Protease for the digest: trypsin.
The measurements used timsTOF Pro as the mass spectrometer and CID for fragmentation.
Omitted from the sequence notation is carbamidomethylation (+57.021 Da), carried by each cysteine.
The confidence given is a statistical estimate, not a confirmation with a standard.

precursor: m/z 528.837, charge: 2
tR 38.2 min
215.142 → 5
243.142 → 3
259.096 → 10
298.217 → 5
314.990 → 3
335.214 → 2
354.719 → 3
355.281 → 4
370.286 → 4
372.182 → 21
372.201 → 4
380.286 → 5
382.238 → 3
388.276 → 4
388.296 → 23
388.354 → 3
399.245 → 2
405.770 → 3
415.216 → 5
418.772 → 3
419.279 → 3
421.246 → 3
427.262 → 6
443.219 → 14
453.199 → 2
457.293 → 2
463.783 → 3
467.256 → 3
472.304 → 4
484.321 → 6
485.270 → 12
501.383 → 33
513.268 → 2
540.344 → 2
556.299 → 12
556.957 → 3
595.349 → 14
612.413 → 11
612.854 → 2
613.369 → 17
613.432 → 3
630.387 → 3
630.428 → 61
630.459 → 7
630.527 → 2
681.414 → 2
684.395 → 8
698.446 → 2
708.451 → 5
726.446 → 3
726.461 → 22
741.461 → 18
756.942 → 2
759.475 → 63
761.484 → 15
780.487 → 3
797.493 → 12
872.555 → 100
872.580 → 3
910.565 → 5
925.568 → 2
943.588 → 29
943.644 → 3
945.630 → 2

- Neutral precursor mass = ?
  1055.659 Da, calculated as (m/z − 1.00728) × 2.

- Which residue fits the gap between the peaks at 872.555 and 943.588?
  A residue mass of 71.037, that of alanine (A), matches the observed gap of 71.033.

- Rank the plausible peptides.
  LALEEIKLK, 0.99

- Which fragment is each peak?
  y7 (872.555); y6 (759.475); y5 (630.428); y4 (501.383); y8 (943.588); y3 (388.296); int(LEE) (372.182); y6-H2O (741.461); int(ALEE) (443.219); b7 (797.493); b5 (556.299); int(LEEI) (485.270); y5-H2O (612.413); int(EE) (259.096); b4 (427.262); int(EIKL) (484.321); b3 (298.217); b8 (910.565); y8^2+ (472.304); y3-H2O (370.286); y8-NH3^2+ (463.783); y8-H2O (925.568); b7^2+ (399.245)